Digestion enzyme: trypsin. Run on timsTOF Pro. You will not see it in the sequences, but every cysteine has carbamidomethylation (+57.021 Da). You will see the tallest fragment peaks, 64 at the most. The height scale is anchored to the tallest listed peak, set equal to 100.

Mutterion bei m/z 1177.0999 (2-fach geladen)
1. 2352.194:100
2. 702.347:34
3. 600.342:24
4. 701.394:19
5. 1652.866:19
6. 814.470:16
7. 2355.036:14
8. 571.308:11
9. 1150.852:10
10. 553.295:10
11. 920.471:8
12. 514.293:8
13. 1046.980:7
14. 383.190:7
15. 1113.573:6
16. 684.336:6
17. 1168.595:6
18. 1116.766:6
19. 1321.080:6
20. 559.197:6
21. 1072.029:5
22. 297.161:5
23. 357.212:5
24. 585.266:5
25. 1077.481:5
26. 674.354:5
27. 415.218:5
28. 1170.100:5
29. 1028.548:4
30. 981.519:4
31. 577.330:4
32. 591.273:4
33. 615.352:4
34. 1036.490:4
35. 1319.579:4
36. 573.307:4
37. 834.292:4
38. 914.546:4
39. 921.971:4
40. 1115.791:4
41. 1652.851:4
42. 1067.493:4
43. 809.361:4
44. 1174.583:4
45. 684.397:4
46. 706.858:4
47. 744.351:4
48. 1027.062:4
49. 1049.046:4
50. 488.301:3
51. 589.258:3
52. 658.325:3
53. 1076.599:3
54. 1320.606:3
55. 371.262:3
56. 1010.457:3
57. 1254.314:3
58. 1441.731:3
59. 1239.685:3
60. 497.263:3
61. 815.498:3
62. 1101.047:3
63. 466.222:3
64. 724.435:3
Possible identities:
1) DVSVLGMPISDYYVLTPTVQR, good, 90%
Modified residues: none | Molecular formula: C106H169N25O33S | Monoisotopic mass: 2352.2035 Da
Matched peaks: 357.212 [internal-SVLG]; 383.190 [b4-H2O+]; 514.293 [b5+]; 553.295 [b6-H2O+]; 571.308 [b6+]; 600.342 [y5+]; 674.354 [a7+]; 684.336 [b7-H2O+]; 701.394 [y6+]; 702.347 [b7+]; 814.470 [y7+]; 920.471 [y16++]; 981.519 [b10-H2O+]; 1076.599 [y9+]; 1168.595 [prec-NH3++]; 1239.685 [y10+]; 1441.731 [y12+]; 1652.851 [b15+]